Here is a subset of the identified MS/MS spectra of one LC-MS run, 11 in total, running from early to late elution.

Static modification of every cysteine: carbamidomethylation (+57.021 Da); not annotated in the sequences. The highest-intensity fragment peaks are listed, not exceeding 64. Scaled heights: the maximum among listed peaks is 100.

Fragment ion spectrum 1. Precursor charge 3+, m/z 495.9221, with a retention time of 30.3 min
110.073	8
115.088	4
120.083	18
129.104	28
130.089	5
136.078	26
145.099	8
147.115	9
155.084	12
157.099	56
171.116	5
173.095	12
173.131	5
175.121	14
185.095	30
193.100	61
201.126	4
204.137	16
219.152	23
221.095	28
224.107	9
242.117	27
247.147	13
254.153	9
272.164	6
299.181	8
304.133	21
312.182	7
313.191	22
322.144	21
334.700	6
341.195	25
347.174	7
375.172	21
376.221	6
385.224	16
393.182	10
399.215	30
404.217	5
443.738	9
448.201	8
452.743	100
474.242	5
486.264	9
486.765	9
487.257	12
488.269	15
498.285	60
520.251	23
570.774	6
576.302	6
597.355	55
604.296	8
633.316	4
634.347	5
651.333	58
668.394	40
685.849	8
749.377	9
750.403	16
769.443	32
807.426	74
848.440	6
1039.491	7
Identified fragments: 147.115 is y1; 1039.491 is y9; 520.251 is y9^2; 570.774 is y10^2; 247.147 is b2; 129.104 is y1-H2O; 130.089 is y1-NH3; 201.126 is y2-NH3; 219.152 is a2; 110.073 is imm H; 120.083 is imm F
Candidates, best first:
1. VFVTPTENNHEAK | fairly high, 90%
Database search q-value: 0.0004
From protein: Putative gluconeogenesis factor (RAK27_08760, A0AAW9K2P0)
Observed mass: 1484.744 Da
Probably mixed in: SPGVYFHGK (2+, m/z 496.26): 185.095 is b2; 204.137 is y2; 242.117 is b3; 341.195 is y3; 488.269 is y4; 651.333 is y5; 750.403 is y6; 807.426 is y7

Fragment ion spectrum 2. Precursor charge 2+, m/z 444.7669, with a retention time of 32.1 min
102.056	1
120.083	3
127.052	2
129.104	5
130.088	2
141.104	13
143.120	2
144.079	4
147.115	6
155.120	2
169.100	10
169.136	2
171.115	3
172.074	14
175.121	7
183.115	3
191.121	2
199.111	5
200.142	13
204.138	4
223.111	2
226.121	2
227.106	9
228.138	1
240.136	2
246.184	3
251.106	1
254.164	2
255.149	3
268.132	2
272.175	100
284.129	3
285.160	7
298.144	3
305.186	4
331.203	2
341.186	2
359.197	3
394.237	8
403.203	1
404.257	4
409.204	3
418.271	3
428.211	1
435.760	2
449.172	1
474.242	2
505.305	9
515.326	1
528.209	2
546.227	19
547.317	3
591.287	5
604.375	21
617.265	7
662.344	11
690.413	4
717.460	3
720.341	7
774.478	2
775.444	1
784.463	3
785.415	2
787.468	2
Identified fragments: 147.115 is y1; 246.184 is y2; 404.257 is y4; 505.305 is y5; 604.375 is y6; 717.460 is y7; 774.478 is y8; 172.074 is b2; 285.160 is b3; 129.104 is y1-H2O; 130.088 is y1-NH3; 268.132 is b3-NH3; 144.079 is a2; 435.760 is prec-H2O^2; 359.197 is int VTSA
Candidates, best first:
1. NGIVTSAVK | high, 99%
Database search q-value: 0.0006
From protein: Tex family protein (RAK27_02240, A0AAW9K2F2)
Observed mass: 887.519 Da

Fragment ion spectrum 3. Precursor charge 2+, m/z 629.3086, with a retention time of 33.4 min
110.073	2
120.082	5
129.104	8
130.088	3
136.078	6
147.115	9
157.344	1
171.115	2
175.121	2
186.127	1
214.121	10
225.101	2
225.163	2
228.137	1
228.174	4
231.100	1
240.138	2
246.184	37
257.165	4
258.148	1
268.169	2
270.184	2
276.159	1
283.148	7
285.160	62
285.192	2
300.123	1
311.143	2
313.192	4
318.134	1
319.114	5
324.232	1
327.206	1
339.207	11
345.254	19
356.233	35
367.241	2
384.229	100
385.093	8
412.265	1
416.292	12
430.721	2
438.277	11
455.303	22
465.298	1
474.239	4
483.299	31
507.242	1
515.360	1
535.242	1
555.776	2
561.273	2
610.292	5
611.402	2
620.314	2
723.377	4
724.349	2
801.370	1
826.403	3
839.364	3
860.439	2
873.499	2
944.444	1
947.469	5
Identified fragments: 147.115 is y1; 276.159 is y2; 610.292 is y5; 723.377 is y6; 860.439 is y7; 430.721 is y7^2; 947.469 is y8; 474.239 is y8^2; 555.776 is y9^2; 311.143 is b2; 535.242 is b4; 129.104 is y1-H2O; 130.088 is y1-NH3; 258.148 is y2-H2O; 283.148 is a2; 507.242 is a4; 110.073 is imm H; 120.082 is imm F; 136.078 is imm Y
Candidates, best first:
1. FYSHIGNYEK | fairly high, 90%
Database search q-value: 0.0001
From protein: Helix-turn-helix transcriptional regulator (RAK27_11245, A0AAW9K0H0)
Observed mass: 1256.603 Da

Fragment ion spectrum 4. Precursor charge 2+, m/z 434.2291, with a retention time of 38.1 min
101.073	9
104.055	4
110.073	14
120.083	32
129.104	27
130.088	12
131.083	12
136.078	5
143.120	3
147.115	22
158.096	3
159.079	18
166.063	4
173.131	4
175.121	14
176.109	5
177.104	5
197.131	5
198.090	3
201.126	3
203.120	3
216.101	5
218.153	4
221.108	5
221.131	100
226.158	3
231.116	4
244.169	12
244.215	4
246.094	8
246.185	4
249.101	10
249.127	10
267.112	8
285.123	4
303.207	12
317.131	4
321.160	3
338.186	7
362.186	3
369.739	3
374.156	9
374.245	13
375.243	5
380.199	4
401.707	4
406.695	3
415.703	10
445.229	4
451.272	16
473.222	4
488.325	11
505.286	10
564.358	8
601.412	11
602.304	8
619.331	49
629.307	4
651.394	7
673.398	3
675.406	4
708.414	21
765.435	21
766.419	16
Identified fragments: 147.115 is y1; 246.185 is y2; 303.207 is y3; 374.245 is y4; 505.286 is y5; 619.331 is y6; 249.127 is b2; 129.104 is y1-H2O; 130.088 is y1-NH3; 602.304 is y6-NH3; 231.116 is b2-H2O; 221.131 is a2; 246.094 is int NM; 317.131 is int NMA; 374.156 is int NMAG; 104.055 is imm M; 120.083 is imm F
Candidates, best first:
1. TFNMAGVK | high, 99%
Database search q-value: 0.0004
From protein: cysteine-S-conjugate beta-lyase (RAK27_00025, A0AAW9JKG3)
Observed mass: 866.444 Da

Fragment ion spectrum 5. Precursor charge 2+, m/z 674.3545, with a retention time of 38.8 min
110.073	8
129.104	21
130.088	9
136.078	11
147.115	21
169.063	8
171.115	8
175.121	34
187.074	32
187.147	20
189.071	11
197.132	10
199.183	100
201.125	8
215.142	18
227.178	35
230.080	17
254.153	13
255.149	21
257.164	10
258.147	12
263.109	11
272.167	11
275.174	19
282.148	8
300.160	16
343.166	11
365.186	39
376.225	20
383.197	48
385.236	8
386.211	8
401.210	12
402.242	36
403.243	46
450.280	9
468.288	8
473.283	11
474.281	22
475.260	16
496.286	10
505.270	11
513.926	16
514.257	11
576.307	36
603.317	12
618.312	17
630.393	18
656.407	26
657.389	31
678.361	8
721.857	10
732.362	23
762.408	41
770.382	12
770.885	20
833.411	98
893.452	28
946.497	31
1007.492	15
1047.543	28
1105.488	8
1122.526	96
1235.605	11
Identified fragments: 147.115 is y1; 275.174 is y2; 376.225 is y3; 505.270 is y4; 576.307 is y5; 762.408 is y7; 893.452 is y8; 1007.492 is y9; 227.178 is b2; 129.104 is y1-H2O; 130.088 is y1-NH3; 257.164 is y2-H2O; 258.147 is y2-NH3; 199.183 is a2
Candidates, best first:
1. ILNNMSVAETQK | fairly high, 90%
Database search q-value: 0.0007
From protein: Toxic anion resistance protein (RAK27_13155, A0AAW9JS43)
Observed mass: 1346.694 Da
Probably mixed in: EGLTITEQAEQK (2+, m/z 673.85): 187.074 is b2; 300.160 is b3; 401.210 is b4; 475.260 is y4; 603.317 is y5; 732.362 is y6; 833.411 is y7; 946.497 is y8; 1047.543 is y9

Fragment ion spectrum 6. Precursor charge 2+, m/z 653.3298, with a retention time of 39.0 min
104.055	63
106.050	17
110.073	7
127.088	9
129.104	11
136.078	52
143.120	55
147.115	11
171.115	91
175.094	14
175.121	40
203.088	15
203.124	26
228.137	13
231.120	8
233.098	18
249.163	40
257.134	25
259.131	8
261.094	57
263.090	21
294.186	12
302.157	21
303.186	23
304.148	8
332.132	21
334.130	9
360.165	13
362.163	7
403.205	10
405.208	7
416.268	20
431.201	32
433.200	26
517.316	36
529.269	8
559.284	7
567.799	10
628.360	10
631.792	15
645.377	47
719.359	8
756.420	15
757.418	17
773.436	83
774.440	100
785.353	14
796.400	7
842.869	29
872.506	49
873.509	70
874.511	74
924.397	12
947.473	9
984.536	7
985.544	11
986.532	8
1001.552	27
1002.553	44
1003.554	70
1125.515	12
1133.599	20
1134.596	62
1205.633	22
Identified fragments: 147.115 is y1; 719.359 is y6; 947.473 is y8; 231.120 is b2; 129.104 is y1-H2O; 529.269 is y9-H2O^2; 203.124 is a2; 104.055 is imm M
Candidates, best first:
1. MVQDIETNIDK | fairly high, 90%
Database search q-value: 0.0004
From protein: Septation ring formation regulator EzrA (ezrA, A0AAW9JUH8)
Observed mass: 1304.645 Da

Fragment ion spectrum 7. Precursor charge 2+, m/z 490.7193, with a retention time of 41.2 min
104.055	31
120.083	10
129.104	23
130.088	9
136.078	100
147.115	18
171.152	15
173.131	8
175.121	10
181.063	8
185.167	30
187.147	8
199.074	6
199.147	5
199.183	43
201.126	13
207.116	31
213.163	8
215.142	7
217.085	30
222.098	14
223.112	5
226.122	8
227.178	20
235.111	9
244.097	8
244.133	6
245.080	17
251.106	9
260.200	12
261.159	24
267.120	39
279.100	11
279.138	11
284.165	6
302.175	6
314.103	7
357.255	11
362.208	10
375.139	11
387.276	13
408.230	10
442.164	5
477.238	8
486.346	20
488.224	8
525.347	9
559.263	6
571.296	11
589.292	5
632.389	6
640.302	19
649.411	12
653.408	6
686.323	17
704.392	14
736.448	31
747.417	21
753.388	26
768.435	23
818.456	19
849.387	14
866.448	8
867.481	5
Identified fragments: 147.115 is y1; 261.159 is y2; 408.230 is y3; 571.296 is y4; 686.323 is y5; 849.387 is y6; 129.104 is y1-H2O; 130.088 is y1-NH3; 244.133 is y2-NH3; 267.120 is a2; 442.164 is int YDY; 104.055 is imm M; 120.083 is imm F; 136.078 is imm Y
Candidates, best first:
1. MYDYFNK | high, 99%
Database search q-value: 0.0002
From protein: Arginine repressor (argR, A0AAW9K2H4)
Observed mass: 979.424 Da
Probably mixed in: DESYVVIR (2+, m/z 490.76): 175.121 is y1; 245.080 is b2; 387.276 is y3; 486.346 is y4; 649.411 is y5; 736.448 is y6

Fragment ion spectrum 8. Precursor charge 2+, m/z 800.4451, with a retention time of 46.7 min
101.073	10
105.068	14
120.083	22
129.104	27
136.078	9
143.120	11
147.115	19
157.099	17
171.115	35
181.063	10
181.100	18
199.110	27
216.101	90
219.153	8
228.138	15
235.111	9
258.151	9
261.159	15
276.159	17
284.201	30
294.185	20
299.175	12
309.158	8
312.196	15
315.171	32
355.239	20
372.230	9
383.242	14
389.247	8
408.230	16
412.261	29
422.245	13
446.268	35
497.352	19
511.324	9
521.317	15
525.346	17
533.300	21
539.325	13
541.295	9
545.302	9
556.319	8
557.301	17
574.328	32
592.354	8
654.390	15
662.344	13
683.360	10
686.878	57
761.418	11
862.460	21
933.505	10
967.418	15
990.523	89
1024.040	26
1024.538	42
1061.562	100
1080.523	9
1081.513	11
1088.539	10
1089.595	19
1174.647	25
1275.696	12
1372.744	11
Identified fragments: 147.115 is y1; 276.159 is y2; 533.300 is y5; 662.344 is y6; 761.418 is y7; 862.460 is y8; 933.505 is y9; 990.523 is y10; 1061.562 is y11; 1174.647 is y12; 1275.696 is y13; 1372.744 is y14; 686.878 is y14^2; 157.099 is b2; 228.138 is b3; 539.325 is b6; 258.151 is y2-H2O; 408.230 is b5-H2O; 521.317 is b6-H2O; 592.354 is b7-H2O; 129.104 is a2; 294.185 is int PTI-H2O; 312.196 is int PTI
Candidates, best first:
1. VGAPTIAGATVEGTVEK | high, 99%
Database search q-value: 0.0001
Observed mass: 1598.876 Da

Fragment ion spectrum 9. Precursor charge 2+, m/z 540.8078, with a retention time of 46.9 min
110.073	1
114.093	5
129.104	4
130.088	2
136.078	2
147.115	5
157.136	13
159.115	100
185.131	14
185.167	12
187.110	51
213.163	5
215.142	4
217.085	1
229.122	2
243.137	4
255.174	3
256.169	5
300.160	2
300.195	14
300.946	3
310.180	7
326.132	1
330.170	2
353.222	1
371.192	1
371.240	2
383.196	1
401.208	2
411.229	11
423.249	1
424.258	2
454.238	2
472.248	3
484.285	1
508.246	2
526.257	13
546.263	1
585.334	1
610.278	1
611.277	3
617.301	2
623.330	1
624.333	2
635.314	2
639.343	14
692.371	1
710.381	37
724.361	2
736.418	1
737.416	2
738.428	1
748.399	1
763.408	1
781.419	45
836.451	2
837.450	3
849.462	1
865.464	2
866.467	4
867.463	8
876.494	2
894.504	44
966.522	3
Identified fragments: 147.115 is y1; 310.180 is y2; 411.229 is y3; 526.257 is y4; 639.343 is y5; 710.381 is y6; 781.419 is y7; 894.504 is y8; 187.110 is b2; 300.195 is b3; 129.104 is y1-H2O; 130.088 is y1-NH3; 508.246 is y4-H2O; 692.371 is y6-H2O; 763.408 is y7-H2O; 876.494 is y8-H2O; 353.222 is b4-H2O; 424.258 is b5-H2O; 159.115 is a2; 157.136 is int LA-CO; 185.131 is int LA; 185.167 is int VL-CO; 213.163 is int VL; 217.085 is int DT; 229.122 is int ID; 256.169 is int LAA; 300.160 is int AID; 330.170 is int IDT; 401.208 is int AIDT; 136.078 is imm Y
Candidates, best first:
1. SVLAAIDTYK | high, 99%
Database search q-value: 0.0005
From protein: Glutamyl-tRNA(Gln) amidotransferase subunit A (gatA, A0AAW9K2H9)
Observed mass: 1079.601 Da

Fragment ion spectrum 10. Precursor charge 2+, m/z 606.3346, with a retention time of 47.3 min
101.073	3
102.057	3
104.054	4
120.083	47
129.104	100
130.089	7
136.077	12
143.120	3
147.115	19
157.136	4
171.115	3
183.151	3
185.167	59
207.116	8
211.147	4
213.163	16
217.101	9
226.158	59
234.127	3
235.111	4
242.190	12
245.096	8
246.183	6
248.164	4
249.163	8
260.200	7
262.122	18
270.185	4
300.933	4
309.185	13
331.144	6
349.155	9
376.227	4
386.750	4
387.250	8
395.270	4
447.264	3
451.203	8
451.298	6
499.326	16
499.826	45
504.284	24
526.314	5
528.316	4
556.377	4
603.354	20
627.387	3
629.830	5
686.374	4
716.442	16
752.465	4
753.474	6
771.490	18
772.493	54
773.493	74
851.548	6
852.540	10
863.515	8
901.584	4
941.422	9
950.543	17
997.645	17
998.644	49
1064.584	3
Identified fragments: 147.115 is y1; 248.164 is y2; 376.227 is y4; 447.264 is y5; 504.284 is y6; 603.354 is y7; 716.442 is y8; 863.515 is y9; 950.543 is y10; 1064.584 is y11; 262.122 is b2; 349.155 is b3; 129.104 is y1-H2O; 130.089 is y1-NH3; 245.096 is b2-NH3; 331.144 is b3-H2O; 234.127 is a2; 270.185 is int LVG; 120.083 is imm F
Candidates, best first:
1. FNSFLVGAGATK | high, 99%
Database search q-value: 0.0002
From protein: N(4)-(Beta-N-acetylglucosaminyl)-L-asparaginase (RAK27_09585, A0AAW9K367)
Observed mass: 1210.655 Da

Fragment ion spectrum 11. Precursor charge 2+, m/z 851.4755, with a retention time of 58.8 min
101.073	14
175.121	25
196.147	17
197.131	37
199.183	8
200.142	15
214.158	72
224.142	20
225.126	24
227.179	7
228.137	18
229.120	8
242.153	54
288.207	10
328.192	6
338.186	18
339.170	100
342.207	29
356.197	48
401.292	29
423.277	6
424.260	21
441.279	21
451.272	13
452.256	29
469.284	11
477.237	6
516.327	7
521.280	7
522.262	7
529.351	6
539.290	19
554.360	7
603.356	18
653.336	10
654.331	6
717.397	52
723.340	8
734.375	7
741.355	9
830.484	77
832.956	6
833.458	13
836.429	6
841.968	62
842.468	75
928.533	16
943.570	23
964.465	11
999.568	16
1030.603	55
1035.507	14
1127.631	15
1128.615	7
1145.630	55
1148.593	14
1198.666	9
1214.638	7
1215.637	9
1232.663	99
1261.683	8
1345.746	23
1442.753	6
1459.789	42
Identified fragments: 175.121 is y1; 288.207 is y2; 401.292 is y3; 603.356 is y5; 717.397 is y6; 830.484 is y7; 943.570 is y8; 1030.603 is y9; 1145.630 is y10; 1232.663 is y11; 1345.746 is y12; 1459.789 is y13; 242.153 is b2; 356.197 is b3; 469.284 is b4; 1128.615 is y10-NH3; 1215.637 is y11-NH3; 224.142 is b2-H2O; 225.126 is b2-NH3; 338.186 is b3-H2O; 339.170 is b3-NH3; 451.272 is b4-H2O; 452.256 is b4-NH3; 539.290 is b5-NH3; 653.336 is b6-H2O; 741.355 is b7-NH3; 101.073 is a1; 214.158 is a2; 841.968 is prec-H2O^2; 200.142 is int LN-CO; 228.137 is int LN; 229.120 is int DL; 842.468 is prec-H2O^2 M+1
Candidates, best first:
1. QLNLSDSIINSDLLR via the M+1 peak | fairly high, 90%
Observed mass: 1700.936 Da (M+1 peak)
Probably mixed in: LLDYAQAGDNIGALLR (2+, m/z 851.97): 227.179 is b2; 342.207 is b3; 529.351 is y5; 928.533 is y9; 999.568 is y10; 1127.631 is y11; 1198.666 is y12

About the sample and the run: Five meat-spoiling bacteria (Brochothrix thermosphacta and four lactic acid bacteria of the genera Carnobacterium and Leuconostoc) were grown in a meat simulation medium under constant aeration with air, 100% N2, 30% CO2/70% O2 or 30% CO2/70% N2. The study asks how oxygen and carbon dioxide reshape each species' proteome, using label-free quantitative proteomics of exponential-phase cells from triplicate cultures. The sample: material: bacterial cells; medium: meat simulation medium; time: exponential growth phase. Cleaved with trypsin. The instrument in this experiment was Q Exactive HF-X; ions were fragmented by HCD.